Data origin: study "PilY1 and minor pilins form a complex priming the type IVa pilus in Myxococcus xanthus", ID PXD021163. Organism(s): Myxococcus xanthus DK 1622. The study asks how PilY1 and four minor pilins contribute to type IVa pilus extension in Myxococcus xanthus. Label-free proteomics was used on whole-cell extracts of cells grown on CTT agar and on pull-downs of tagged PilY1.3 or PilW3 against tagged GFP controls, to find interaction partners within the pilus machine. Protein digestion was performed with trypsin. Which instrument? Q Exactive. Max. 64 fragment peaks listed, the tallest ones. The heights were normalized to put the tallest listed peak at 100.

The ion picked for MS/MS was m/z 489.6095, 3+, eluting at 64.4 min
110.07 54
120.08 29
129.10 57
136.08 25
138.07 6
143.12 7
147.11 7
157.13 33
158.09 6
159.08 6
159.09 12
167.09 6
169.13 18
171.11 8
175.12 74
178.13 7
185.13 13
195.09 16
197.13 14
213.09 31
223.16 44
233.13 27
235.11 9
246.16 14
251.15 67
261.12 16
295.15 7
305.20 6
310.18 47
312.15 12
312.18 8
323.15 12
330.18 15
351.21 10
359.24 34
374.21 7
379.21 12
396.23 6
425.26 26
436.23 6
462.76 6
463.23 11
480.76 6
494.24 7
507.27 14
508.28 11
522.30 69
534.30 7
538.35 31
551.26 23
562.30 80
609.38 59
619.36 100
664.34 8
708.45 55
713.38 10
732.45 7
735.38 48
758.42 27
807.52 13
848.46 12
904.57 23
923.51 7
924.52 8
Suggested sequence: ALGHQLDLPYLAR
Assignment confidence: very strong
Modified residues: none | Mass error: +1.7 ppm | Intensity explained: 41% | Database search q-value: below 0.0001 | From protein: protein-secreting ATPase (gspE, Q1D9E1) | Residues whose order the peaks leave open: A1-L2, G3-H4, L6-D7
Fragment matches: [(110.07, "imm H"), (136.08, "imm Y"), (157.13, "a2"), (158.09, "y1-NH3"), (175.12, "y1"), (185.13, "b2"), (246.16, "y2"), (310.18, "y5++"), (323.15, "internal GHQ"), (351.21, "a4"), (359.24, "y3"), (374.21, "internal LPY"), (379.21, "b4"), (494.24, "internal HQLD"), (507.27, "b5"), (522.30, "y4"), (619.36, "y5"), (735.38, "b7"), (848.46, "b8")]
Probably mixed in: HLPDVPVVAIIHR, charge 3, m/z 489.29; its peaks: b2 251.15, y2 312.18, y3 425.26, b4 463.23, y4 538.35, b5 562.30, y5 609.38, y6 708.45, b7 758.42, y7 807.52, y8 904.57